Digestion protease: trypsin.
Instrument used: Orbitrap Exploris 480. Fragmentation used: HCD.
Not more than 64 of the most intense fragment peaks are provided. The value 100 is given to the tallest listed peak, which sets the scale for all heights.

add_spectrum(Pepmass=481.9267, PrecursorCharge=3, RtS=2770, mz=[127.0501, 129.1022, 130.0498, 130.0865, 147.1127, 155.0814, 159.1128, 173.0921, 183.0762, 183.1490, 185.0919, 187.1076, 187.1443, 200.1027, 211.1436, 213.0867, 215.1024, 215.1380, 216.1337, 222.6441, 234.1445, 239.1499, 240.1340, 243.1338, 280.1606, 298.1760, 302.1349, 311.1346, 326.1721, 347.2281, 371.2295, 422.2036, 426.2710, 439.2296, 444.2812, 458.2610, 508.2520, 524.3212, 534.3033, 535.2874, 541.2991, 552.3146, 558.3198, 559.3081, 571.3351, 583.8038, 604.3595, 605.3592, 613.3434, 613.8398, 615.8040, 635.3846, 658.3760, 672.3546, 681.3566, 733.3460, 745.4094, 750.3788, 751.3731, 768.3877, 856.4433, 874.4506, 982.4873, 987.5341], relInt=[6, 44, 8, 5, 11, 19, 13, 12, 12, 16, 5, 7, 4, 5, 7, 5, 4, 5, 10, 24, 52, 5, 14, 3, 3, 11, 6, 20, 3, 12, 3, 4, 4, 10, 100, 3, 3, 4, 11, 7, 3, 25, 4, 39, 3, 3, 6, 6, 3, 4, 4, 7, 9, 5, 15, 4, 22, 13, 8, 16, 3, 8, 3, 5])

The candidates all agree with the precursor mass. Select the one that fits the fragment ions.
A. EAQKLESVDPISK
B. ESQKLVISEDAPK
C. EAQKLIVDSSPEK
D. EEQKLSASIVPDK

It is A, EAQKLESVDPISK. Ion types: b and y; matched: 12 for A, 1 for B, 5 for C and 4 for D.

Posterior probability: 0.99
Identified fragments: 444.2812: y4; 234.1445: y2; 129.1022: y1-H2O; 559.3081: y5; 552.3146: b5-H2O; 222.6441: y4^2+; 745.4094: y7; 311.1346: b3-H2O; 183.1490: int(PI-CO); 768.3877: b7-H2O; 681.3566: b6-H2O; 159.1128: int(SV-CO); 183.0762: b2-H2O; 347.2281: y3; 173.0921: a2; 298.1760: int(PIS); 147.1127: y1; 216.1337: y2-H2O; 439.2296: b4-H2O; 658.3760: y6; 874.4506: y8; 211.1436: int(PI); 187.1076: int(SV); 302.1349: int(SVD); 130.0865: y1-NH3; 213.0867: int(DP); 215.1380: int(LE-CO); 200.1027: int(AQ); 185.0919: int(DP-CO); 987.5341: y9; 215.1024: int(VD); 613.8398: y11-NH3^2+; 558.3198: y10^2+; 426.2710: y4-H2O; 326.1721: int(DPI); 458.2610: int(KLES); 280.1606: y5^2+; 982.4873: b9-H2O; 243.1338: int(LE); 371.2295: int(KLE); 856.4433: y8-H2O; 613.3434: y11-H2O^2+; 541.2991: y5-H2O